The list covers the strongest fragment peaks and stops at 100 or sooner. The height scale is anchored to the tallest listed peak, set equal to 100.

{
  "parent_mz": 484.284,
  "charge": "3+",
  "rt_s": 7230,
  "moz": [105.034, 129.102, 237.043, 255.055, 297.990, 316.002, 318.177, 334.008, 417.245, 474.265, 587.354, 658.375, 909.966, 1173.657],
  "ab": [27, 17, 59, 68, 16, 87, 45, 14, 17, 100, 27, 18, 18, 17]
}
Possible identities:
1. LGPLAGAAAAALGVGGGK [low]
Neutral mass: 1449.830 Da
Fragment ions: y1-H2O+ = 129.102 | y4+ = 318.177 | y5+ = 417.245 | y6+ = 474.265 | y7+ = 587.354

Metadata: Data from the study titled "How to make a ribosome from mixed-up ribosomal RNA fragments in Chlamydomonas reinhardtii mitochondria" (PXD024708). In terms of species, the sample is from Chlamydomonas reinhardtii. Proteolytic enzyme: trypsin. Tandem mass spectra were obtained on Q Exactive.